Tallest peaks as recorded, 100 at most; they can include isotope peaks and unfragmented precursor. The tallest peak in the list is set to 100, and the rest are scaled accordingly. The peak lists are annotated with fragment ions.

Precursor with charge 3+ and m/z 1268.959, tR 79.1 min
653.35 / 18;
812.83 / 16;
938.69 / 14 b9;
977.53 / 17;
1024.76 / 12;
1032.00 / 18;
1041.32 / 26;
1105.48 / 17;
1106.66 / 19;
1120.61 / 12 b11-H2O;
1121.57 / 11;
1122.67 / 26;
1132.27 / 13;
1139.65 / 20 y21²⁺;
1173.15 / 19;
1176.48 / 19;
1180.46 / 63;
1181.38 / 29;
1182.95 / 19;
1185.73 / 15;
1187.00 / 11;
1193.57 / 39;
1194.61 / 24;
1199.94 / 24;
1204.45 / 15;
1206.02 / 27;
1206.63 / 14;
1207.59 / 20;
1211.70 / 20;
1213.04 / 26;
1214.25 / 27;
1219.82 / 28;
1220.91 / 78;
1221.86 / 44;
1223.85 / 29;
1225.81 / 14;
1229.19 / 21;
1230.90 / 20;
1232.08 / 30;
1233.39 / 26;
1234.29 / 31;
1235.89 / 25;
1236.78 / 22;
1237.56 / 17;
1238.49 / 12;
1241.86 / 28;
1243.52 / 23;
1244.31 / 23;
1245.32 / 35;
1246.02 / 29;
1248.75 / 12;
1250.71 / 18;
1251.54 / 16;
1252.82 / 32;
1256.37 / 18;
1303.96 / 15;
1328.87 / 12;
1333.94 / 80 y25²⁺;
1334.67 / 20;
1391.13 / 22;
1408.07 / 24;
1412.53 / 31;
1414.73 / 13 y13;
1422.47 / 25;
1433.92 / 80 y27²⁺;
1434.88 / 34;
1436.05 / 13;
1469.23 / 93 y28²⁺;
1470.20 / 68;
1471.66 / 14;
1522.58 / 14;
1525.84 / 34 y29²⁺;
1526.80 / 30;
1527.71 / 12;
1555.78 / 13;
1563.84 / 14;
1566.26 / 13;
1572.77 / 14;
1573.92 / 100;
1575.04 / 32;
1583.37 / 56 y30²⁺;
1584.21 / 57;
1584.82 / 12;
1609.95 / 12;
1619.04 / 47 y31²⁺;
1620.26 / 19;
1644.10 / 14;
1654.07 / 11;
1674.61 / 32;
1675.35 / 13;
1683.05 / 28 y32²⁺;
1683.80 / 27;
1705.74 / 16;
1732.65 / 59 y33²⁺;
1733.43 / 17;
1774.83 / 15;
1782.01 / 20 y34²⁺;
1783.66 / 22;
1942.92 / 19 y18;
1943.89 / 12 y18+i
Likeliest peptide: LQVVQADIASIDSDAVVHPTNTDFYTGGEVGNTLEK selected as M+1 (confidence 50%); LQVVQADIASIDSDAVVHPTNTDFYTGGEVGN[Deamidated]TLEK (confidence 10%); LQVVQADIASIDSDAVVHPTN[Deamidated]TDFYTGGEVGNTLEK (confidence 10%)

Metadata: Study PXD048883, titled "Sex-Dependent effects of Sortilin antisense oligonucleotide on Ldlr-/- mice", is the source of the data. organism=Mus musculus. The digesting enzyme was trypsin. How were the spectra acquired? On Orbitrap Fusion Lumos, using CID. MS2 resolution: low (0.5 m/z tolerance).